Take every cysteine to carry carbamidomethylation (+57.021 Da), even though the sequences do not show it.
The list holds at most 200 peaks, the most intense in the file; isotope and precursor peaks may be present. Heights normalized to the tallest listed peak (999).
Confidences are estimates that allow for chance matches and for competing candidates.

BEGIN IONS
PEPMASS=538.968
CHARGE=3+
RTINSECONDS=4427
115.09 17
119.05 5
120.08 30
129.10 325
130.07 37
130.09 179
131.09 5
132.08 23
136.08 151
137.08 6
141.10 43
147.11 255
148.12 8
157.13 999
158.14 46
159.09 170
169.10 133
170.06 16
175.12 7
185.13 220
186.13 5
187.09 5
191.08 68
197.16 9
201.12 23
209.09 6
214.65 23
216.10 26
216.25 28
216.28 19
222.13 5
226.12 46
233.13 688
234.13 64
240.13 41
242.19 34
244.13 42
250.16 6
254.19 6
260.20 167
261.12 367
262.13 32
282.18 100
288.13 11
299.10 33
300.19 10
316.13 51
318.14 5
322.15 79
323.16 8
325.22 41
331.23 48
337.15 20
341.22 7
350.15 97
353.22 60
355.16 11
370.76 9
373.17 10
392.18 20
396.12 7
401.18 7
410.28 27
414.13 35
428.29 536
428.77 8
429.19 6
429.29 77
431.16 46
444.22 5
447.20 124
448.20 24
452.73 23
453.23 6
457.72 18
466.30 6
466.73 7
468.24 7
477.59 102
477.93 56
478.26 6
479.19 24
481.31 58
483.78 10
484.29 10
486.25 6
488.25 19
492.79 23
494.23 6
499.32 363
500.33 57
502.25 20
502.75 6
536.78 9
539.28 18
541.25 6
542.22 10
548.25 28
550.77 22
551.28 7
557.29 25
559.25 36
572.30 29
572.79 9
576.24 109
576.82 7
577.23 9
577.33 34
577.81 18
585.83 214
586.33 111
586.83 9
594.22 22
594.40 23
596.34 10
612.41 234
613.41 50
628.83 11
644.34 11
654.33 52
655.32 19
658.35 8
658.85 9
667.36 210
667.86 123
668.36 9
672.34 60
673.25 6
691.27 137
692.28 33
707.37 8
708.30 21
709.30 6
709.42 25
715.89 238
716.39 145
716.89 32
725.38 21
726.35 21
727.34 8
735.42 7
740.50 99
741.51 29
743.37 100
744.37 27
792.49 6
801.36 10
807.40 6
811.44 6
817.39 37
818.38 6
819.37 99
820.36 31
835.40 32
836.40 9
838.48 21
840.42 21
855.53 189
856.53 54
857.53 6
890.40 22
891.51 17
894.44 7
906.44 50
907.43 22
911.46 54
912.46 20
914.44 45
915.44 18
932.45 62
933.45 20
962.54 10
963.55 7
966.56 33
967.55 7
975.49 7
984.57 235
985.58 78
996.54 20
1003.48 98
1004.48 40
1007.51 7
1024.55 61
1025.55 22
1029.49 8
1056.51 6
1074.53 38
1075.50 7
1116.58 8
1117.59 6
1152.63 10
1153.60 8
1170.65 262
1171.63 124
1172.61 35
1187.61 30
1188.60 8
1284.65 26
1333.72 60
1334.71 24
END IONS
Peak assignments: y1 +K (147.11) | y2 +L (260.20) | y3 +A (331.23) | y4 +P (428.29) | y4++ (214.65) | y5 +A (499.32) | y5++ (250.16) | y6 +I (612.41) | y7 +K (740.50) | y7++ (370.76) | y8 +D (855.53) | y9 +E (984.57) | y9++ (492.79) | y10 +W (1170.65) | y10++ (585.83) | y11 +Y (1333.72) | y11++ (667.36) | y12++ +P (715.89) | y12+++ (477.59) | b2 +AL (185.13) | b3 +P (282.18) | b8 (1003.48) | b8++ (502.25) | b10 +IA (1187.61) | b11 +P (1284.65) | y1-H2O (129.10) | y1-NH3 (130.09) | y2-H2O (242.19) | y4-H2O (410.28) | y9-H2O (966.56) | y9-NH3 (967.55) | y9-H2O++ (483.78) | y10-H2O (1152.63) | y10-H2O++ (576.82) | y11-H2O++ (658.35) | y11-NH3++ (658.85) | y12-NH3++ (707.37) | a2 (157.13) | a3 (254.19) | a8 (975.49) | internal AP-CO (141.10) | internal AP (169.10) | internal PY-CO (233.13) | internal APA (240.13) | internal DK (244.13) | internal PY (261.12) | internal WE-CO (288.13) | internal WE (316.13) | internal YW-CO (322.15) | internal YW (350.15) | internal IAPA (353.22) | internal EDK-H2O (355.16) | internal EDK (373.17) | internal WED (431.16) | internal PYW (447.20) | internal YWE (479.19) | internal EDKI (486.25) | internal WEDK (559.25) | internal PYWE (576.24) | internal YWED (594.22) | internal PYWED (691.27) | internal PYWEDK (819.37) | imm(Y) (136.08) | imm(W) (159.09) | y1-NH3 isotope (131.09) | imm(Y) isotope (137.08) | y1 isotope (148.12) | a2 isotope (158.14) | internal PY-CO isotope (234.13) | internal PY isotope (262.13) | internal YW-CO isotope (323.16) | y4 isotope (429.29) | internal PYW isotope (448.20) | y12+++ isotope (477.93) | y12+++ 2nd isotope (478.26) | y9-H2O++ isotope (484.29) | y5 isotope (500.33) | b8++ isotope (502.75) | y10++ isotope (586.33) | y6 isotope (613.41) | y11++ isotope (667.86) | y11++ 2nd isotope (668.36) | internal PYWED isotope (692.28) | y12++ isotope (716.39) | y12++ 2nd isotope (716.89) | y8 isotope (856.53) | y9 isotope (985.58) | b8 isotope (1004.48)
Suggested sequence: ALPYWEDKIAPALK [0.99]
PTMs: none; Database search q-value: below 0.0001

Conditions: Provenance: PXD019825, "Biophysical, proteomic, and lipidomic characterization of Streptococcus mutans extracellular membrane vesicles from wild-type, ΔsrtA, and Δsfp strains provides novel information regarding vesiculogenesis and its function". Sample source (organism): Streptococcus mutans serotype C. The sample: material: cytoplasmic membrane; medium: Terleckyj defined medium; genotype: sfp deletion. Protein digestion was performed with trypsin. The mass spectrometer was Q Exactive HF.